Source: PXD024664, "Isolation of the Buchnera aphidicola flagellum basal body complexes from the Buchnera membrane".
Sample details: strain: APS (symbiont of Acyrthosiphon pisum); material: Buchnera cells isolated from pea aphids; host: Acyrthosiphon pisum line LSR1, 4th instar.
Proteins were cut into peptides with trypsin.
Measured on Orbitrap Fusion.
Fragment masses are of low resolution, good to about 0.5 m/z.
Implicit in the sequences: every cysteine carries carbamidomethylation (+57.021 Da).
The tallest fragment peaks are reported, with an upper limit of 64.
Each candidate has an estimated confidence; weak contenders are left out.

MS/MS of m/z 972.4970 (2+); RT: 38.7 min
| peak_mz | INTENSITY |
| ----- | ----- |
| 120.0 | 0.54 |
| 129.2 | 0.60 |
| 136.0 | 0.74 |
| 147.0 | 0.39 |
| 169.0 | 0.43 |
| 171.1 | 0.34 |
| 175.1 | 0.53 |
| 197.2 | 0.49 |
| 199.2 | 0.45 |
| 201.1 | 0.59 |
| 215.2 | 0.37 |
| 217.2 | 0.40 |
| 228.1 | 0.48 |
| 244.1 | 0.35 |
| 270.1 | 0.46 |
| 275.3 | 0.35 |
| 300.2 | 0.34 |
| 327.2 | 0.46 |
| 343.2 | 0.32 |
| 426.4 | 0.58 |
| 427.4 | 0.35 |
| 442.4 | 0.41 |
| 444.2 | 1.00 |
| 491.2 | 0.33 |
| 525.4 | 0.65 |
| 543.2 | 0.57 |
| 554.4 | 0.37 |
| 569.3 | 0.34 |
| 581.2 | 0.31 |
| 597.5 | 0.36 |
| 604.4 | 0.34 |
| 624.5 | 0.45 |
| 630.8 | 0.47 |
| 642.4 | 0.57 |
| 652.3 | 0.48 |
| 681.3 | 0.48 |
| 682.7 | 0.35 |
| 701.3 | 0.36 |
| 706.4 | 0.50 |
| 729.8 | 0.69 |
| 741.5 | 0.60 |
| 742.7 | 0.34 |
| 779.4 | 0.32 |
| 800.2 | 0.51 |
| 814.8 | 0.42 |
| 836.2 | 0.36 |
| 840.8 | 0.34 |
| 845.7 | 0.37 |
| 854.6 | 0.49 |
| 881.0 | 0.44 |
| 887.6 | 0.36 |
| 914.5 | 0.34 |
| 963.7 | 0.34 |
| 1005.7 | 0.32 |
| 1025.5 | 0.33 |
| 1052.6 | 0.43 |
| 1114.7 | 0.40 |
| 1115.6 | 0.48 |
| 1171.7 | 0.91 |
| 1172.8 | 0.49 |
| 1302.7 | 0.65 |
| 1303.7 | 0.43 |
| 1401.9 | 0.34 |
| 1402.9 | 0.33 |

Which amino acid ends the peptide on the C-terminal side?
Lysine, symbol K.

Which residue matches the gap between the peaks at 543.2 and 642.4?
The peaks are 99.2 apart, matching valine (V) with residue mass 99.1.

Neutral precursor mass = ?
1942.979 Da; that is (m/z − 1.00728) times 2.

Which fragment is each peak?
[(147.0, "y1 +K"), (275.3, "y3 +GA"), (491.2, "y5 +SE"), (604.4, "y6 +I"), (741.5, "y7 +H"), (854.6, "y8 +I"), (1114.7, "y10 +PY"), (1171.7, "y11 +G"), (1302.7, "y12 +M"), (1401.9, "y13 +V"), (217.2, "b2 +DT"), (444.2, "b5 +VGA"), (543.2, "b6 +V"), (642.4, "b7 +V"), (129.2, "y1-18"), (199.2, "b2-18"), (525.4, "b6-18"), (963.7, "precursor-18^2"), (136.0, "Imm-Y"), (742.7, "y7 isotope"), (1172.8, "y11 isotope"), (1303.7, "y12 isotope"), (1402.9, "y13 isotope")]

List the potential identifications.
DTVGAVVMGPYIHISEGAK
Match confidence: 0.99
Other contenders: none in contention